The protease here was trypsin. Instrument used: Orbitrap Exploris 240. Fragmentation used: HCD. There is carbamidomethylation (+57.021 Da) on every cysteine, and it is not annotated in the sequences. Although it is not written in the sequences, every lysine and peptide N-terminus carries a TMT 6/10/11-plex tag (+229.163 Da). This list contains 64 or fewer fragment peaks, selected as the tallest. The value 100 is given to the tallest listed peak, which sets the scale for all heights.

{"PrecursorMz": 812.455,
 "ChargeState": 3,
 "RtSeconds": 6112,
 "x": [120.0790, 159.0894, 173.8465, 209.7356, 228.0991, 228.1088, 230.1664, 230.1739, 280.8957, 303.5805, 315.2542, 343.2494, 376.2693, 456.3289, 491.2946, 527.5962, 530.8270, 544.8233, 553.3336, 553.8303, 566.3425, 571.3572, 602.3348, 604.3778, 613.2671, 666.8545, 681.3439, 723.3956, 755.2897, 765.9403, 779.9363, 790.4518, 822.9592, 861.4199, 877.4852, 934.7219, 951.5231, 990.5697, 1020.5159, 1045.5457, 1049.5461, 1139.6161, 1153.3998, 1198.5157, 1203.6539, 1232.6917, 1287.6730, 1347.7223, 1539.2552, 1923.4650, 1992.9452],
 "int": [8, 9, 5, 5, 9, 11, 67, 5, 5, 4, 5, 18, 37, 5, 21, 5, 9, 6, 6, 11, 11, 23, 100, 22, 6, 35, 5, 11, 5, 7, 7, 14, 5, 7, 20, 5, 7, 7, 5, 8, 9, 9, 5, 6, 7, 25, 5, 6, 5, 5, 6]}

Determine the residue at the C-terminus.
Lysine, K.

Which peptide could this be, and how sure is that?
* ILDKCN(+0.98)EIISWLDK	0.99

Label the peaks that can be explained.
159.0894 = immonium W, 230.1664 = cleaved tag, 315.2542 = a1, 343.2494 = b1, 376.2693 = y1, 456.3289 = b2, 491.2946 = y2, 544.8233 = b5++, 571.3572 = b3, 602.3348 = b6++, 604.3778 = y3, 666.8545 = b7++, 723.3956 = b8++, 779.9363 = b9++, 790.4518 = y4, 877.4852 = y5, 990.5697 = y6, 1203.6539 = b6, 1232.6917 = y8, 1347.7223 = y9

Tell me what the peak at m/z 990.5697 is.
The peak at m/z 990.5697 is the ion y6, which here means the last 6 residues (ISWLDK), charge 1+.

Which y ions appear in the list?
y1, y2, y3, y4, y5, y6, y8 and y9.

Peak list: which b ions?
b1, b2, b3, b5, b6, b7, b8 and b9.